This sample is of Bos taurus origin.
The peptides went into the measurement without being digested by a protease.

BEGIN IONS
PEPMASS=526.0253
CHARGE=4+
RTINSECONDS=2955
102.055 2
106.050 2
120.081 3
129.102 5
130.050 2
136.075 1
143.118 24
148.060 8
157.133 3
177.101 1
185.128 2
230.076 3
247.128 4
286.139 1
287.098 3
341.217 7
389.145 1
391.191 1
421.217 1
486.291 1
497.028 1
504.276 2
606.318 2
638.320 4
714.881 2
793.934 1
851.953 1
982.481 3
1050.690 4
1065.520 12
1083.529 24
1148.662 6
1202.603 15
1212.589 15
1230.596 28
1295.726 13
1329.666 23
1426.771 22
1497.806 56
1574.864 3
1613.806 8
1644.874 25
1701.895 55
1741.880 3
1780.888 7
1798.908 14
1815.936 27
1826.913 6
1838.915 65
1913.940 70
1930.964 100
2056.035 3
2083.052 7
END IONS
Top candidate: GLDNGFAMFHKVRIPRQD - strong
Modifications: none; Elemental formula: C93H145N29O25S; Theoretical neutral mass: 2100.0687 Da; Precursor error: +1.6 ppm; Bonds covered: 8 of 17; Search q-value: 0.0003; Protein's organism: Bos taurus; Residues whose order the peaks leave open: G1-L2, H10-D18
Fragment ions: y9 1148.662; y10 1295.726; y11 1426.771; y12 1497.806; y13 1644.874; y14 1701.895; y15 1815.936; y16 1930.964; b3 286.139; y15-NH3 1798.908; y16-NH3 1913.940; a2 143.118; internal DN 230.076; internal DNG 287.098; imm F 120.081